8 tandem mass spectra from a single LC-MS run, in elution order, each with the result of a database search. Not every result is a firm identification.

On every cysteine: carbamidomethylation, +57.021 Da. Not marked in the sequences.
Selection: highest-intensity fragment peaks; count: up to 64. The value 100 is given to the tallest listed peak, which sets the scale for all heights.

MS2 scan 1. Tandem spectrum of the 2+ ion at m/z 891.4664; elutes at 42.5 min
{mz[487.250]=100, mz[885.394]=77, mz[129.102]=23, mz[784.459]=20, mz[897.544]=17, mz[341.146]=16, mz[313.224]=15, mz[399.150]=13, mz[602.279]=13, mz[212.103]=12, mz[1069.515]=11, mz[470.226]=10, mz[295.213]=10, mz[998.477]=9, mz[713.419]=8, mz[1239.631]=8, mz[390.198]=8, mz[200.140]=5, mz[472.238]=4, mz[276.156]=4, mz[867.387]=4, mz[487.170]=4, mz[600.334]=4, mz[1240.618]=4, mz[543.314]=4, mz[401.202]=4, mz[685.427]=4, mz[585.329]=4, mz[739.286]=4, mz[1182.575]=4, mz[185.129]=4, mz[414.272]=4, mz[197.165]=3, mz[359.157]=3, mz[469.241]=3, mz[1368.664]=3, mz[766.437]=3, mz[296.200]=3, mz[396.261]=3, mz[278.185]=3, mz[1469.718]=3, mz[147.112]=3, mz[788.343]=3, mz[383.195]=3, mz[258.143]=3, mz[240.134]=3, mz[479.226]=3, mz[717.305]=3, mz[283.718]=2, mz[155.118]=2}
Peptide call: no peptide assigned

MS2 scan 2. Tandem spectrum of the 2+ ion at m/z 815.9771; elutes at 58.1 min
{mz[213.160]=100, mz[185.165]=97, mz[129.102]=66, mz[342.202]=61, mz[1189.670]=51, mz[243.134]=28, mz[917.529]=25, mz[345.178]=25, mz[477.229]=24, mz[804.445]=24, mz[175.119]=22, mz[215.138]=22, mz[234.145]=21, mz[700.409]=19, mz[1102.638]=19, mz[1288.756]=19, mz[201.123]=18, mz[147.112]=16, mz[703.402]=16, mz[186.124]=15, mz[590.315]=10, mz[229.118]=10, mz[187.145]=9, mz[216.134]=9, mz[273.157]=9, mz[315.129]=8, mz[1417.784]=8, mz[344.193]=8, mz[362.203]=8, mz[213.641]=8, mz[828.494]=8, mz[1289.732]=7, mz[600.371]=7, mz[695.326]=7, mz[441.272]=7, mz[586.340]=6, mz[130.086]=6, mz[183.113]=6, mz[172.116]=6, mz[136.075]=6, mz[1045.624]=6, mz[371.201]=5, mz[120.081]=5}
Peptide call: VLEVSGKLTLLDQSK via the M+1 peak (firm, 99%)
Ions assigned: b2 (213.160), a2 (185.165), y1-H2O (129.102), b3 (342.202), y11 (1189.670), LE internal (243.134), y8 (917.529), y3-NH3 (345.178), y4 (477.229), y7 (804.445), LT internal (215.138), y2 (234.145), y10 (1102.638), y12 (1288.756), EV-CO internal (201.123), y1 (147.112), y6 (703.402), GK internal (186.124), y5 (590.315), EV internal (229.118), LT-CO internal (187.145), y2-H2O (216.134), SGK internal (273.157), y13 (1417.784), y3-H2O (344.193), y3 (362.203), b4 (441.272), y11-H2O 2+ (586.340), y1-NH3 (130.086), y9 (1045.624)

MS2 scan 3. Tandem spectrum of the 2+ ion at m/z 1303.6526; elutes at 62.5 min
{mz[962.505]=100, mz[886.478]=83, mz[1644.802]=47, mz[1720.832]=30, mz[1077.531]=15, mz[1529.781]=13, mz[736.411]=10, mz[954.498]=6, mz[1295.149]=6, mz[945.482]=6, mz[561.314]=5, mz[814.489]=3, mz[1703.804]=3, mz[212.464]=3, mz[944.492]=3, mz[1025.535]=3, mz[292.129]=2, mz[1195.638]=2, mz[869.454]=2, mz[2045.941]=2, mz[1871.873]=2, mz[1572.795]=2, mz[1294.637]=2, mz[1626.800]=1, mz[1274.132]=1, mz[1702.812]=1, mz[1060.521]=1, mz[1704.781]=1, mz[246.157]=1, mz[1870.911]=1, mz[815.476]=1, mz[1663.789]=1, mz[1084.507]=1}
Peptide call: none found

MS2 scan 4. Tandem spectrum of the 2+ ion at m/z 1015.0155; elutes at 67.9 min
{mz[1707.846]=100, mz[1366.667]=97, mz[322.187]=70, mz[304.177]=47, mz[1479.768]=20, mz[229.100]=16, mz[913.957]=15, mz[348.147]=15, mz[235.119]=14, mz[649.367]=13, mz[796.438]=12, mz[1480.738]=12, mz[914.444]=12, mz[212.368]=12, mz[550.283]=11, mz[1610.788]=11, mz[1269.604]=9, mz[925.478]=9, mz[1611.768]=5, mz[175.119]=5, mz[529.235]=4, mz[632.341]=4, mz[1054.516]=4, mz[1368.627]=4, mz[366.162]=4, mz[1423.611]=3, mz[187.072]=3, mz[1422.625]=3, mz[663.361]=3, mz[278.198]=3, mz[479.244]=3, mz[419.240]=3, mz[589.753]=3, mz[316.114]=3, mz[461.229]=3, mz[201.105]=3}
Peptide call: no peptide assigned

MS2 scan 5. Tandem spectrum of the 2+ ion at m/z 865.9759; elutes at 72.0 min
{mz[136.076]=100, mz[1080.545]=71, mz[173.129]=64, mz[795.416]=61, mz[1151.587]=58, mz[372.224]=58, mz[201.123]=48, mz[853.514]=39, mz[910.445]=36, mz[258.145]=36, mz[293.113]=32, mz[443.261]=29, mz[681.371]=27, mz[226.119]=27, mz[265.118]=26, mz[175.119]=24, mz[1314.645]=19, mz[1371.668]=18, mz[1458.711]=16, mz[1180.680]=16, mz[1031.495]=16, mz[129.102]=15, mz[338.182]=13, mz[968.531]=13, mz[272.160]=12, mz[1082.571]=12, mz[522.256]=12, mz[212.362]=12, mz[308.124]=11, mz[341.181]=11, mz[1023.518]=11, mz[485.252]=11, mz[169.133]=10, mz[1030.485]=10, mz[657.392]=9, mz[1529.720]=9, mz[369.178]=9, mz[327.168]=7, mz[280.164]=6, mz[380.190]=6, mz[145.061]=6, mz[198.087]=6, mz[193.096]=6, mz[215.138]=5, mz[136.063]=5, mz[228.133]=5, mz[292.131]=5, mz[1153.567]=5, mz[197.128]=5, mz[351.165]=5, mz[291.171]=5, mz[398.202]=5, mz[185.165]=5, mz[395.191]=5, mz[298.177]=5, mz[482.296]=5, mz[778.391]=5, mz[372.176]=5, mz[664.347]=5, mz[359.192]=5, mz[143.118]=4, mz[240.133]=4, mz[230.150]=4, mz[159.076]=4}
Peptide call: YESGIVLDPVTIAPQK via the M+1 peak (good, 90%)
Ions assigned: Y immonium (136.076), y3 (372.224), y8 (853.514), y2-NH3 (258.145), b2 (293.113), y4 (443.261), a2 (265.118), y1-H2O (129.102), y9 (968.531), y6 (657.392), PVT-H2O internal (280.164), PVT internal (298.177), PVTIA internal (482.296)

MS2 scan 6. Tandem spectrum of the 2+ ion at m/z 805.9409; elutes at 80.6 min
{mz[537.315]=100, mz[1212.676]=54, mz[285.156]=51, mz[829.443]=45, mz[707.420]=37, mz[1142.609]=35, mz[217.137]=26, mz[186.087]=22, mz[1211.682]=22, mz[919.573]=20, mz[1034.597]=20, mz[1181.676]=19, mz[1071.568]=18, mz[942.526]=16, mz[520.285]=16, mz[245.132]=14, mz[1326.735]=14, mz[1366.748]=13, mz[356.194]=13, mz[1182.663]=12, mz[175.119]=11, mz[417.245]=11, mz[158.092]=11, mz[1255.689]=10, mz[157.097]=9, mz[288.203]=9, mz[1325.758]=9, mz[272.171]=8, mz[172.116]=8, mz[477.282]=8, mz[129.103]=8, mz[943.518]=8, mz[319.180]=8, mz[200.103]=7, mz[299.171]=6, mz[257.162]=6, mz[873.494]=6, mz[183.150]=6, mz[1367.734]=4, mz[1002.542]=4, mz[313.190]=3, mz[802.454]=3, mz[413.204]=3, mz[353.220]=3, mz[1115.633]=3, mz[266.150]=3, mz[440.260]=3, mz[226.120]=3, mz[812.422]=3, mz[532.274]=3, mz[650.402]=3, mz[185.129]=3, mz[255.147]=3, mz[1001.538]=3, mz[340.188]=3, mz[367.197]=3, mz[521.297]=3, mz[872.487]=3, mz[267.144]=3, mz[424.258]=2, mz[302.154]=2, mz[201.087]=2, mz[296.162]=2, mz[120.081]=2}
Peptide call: no peptide assigned

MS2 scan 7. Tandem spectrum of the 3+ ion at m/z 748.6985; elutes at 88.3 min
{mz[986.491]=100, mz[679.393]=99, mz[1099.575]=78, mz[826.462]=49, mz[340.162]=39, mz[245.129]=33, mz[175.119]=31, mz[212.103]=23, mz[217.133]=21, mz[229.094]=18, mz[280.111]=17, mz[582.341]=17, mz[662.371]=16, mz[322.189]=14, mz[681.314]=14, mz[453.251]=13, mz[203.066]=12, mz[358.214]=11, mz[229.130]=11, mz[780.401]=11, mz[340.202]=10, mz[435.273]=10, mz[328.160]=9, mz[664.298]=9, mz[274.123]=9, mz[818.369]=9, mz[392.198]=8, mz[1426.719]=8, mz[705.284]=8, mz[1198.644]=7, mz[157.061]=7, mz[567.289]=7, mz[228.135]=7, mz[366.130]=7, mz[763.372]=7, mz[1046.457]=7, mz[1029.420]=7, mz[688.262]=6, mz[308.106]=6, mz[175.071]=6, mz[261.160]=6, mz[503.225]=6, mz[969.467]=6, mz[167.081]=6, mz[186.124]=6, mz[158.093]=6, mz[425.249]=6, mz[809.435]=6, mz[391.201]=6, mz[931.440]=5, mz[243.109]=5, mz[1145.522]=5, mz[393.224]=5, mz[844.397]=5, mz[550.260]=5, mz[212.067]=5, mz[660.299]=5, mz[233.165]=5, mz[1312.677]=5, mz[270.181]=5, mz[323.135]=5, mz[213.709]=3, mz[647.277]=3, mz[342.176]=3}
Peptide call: no peptide assigned

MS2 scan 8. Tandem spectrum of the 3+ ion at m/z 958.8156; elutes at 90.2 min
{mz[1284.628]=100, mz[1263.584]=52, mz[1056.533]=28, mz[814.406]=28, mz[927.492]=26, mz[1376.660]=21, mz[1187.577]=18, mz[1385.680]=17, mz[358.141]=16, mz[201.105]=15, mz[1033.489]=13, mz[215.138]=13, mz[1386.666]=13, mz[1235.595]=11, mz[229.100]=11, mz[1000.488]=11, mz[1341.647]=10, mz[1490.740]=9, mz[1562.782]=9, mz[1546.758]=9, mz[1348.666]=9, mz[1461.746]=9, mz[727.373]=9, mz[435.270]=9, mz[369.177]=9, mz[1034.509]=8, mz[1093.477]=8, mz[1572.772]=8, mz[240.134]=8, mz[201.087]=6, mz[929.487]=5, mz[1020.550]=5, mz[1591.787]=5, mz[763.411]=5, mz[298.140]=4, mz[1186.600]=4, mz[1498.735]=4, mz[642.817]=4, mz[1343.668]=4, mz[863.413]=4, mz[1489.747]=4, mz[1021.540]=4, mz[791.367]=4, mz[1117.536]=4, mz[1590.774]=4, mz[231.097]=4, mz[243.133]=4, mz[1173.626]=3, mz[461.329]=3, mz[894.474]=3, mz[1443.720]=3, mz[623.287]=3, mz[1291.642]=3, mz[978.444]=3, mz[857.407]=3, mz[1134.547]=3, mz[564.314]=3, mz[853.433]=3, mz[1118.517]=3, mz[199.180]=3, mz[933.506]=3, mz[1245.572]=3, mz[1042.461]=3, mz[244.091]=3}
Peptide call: GIDDYARLETEILTPMEISYEFVR[Methyl] (tentative, 60%) / GIDDYARLETEILTPMEISYE[Methyl]FVR (speculative, 25%)
The doubt is over which residue is modified.
Ions assigned (best match): y10 (1284.628), b11 (1263.584), y8 (1056.533), y6 (814.406), y7 (927.492), b12 (1376.660), y9 (1187.577), y11 (1385.680), PME internal (358.141), PM-CO internal (201.105), b9 (1033.489), LT internal (215.138), a11 (1235.595), PM internal (229.100), a12 (1348.666), a13 (1461.746), y5 (727.373), y3 (435.270), b14-H2O (1572.772), b14 13C (1591.787), y12 (1498.735), y10 2+ (642.817), b23 2+ (1343.668), b13 (1489.747), b7 (791.367), b14 (1590.774), ET internal (231.097), LE internal (243.133), b11-H2O 2+ (623.287), b10 (1134.547), y4 (564.314), b11-H2O (1245.572)

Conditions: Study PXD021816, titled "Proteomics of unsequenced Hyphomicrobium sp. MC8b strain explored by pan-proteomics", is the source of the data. Taxon: Hyphomicrobium sp. MC8b. Cell pellets lysed in LDS buffer with bead beating; short SDS-PAGE, single gel band in-gel trypsin digestion; nanoLC C18 90-min gradient on Q Exactive HF, Top20 data-dependent HCD, label-free quantification. Sample details: strain: MC8b; material: cells; medium: mineral minimal medium; time: exponential phase; genome: PRJEB40967. The peptides result from digestion with trypsin. Spectra were acquired on Q Exactive HF.